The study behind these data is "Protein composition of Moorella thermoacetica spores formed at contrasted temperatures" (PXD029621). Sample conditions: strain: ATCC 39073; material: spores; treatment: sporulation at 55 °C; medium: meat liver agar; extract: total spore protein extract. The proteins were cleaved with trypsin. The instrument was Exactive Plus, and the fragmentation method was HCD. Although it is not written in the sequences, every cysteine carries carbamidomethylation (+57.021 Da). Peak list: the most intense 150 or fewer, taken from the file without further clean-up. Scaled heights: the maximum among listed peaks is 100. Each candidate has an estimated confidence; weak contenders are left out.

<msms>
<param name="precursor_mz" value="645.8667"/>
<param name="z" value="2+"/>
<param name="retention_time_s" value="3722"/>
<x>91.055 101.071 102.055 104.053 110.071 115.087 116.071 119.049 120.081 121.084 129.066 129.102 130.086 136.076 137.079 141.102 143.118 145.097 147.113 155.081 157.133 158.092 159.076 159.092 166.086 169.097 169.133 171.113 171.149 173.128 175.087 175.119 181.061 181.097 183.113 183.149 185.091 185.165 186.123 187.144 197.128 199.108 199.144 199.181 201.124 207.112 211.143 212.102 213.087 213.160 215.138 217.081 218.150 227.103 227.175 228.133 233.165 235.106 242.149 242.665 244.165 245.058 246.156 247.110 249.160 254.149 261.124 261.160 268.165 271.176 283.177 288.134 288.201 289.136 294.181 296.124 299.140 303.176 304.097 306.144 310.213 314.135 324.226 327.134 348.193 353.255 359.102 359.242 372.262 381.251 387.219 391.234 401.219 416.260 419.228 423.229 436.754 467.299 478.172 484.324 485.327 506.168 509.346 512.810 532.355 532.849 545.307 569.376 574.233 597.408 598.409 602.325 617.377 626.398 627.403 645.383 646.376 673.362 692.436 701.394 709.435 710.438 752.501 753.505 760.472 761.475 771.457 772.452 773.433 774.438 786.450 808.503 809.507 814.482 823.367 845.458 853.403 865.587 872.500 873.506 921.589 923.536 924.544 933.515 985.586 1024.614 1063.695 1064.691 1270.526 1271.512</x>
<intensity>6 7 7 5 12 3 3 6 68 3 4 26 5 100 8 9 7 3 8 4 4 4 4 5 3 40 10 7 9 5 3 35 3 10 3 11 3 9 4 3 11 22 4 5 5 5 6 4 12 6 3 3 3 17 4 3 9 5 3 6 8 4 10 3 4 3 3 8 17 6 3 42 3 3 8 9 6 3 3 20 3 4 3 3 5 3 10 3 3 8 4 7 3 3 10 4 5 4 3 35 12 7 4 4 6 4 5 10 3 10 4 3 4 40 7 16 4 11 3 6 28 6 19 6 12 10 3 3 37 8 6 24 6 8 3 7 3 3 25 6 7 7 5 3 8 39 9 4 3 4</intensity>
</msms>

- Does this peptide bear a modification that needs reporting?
  Yes, the peptide carries oxidation on M6.

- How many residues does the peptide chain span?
  12 residues long.

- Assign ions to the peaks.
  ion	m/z
y1	175.12
y2	246.16
y3	359.24
y5	569.38
y6	626.40
y7	773.43
y7^2+	387.22
y8	872.50
y8^2+	436.75
y9	985.59
b2	159.08
b3	306.14
b4	419.23
y1-17	158.09
y7-64	709.44
y8-64	808.50
y9-64	921.59
b3-18	288.13
b4-18	401.22
a4	391.23
int(GPL)	268.17
int(PLL)	324.23
int(SFL)	348.19
int(GPLL)	381.25
imm. M	104.05
imm. F	120.08
imm. F iso1	121.08
b3-18 iso1	289.14
y6 iso1	627.40
y7-64 iso1	710.44
y7 iso1	774.44
y8-64 iso1	809.51
y8 iso1	873.51

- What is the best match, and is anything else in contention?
  1) ASFLVM[Oxidation]GPLLAR 99%

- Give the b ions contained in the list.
  b2, b3 and b4.

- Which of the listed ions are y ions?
  y1, y2, y3, y5, y6, y7, y8 and y9.

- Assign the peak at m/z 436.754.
  The peak at m/z 436.754 is the ion y8^2+, which here means the last 8 residues (VMGPLLAR), charge 2+.

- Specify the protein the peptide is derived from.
  UDP-N-acetylglucosamine 1-carboxyvinyltransferase (murA, Q2RFY2), residues 94 to 105; the same sequence is also encoded elsewhere (other genes: 1).